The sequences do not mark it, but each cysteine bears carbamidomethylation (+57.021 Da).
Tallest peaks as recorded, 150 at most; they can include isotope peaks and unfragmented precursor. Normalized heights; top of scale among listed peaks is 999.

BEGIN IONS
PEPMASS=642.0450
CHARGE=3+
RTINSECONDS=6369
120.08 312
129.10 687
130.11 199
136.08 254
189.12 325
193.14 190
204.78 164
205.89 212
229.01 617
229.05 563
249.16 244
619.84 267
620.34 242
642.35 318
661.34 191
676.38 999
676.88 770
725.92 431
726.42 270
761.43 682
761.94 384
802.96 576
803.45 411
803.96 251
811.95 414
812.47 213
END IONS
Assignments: [(189.12, "y2"), (619.84, "b11^2"), (620.34, "b11^2 iso1"), (676.38, "b12^2"), (676.88, "b12^2 iso1"), (725.92, "b13^2"), (726.42, "b13^2 iso1"), (761.43, "b14^2"), (761.94, "b14^2 iso1"), (802.96, "b15-H2O^2"), (803.45, "b15-NH3^2"), (811.95, "b15^2")]
Best match: KDLPESALRDLIVATIAV (highly likely)
Elemental formula: C86H150N22O27 | Calculated mass: 1923.1041 Da | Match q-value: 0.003 | Organism: Homo sapiens | Observed mass: 1923.113 Da | Stretches of unproven order: K1-L11, A17-V18

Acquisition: Taxonomy: Homo sapiens. Recorded for this sample: material: frontal cortex; clinical group: Alzheimer's disease. The protein sample was treated with Lys-N for digestion. Fragmentation was carried out by HCD, with Orbitrap Eclipse as the instrument.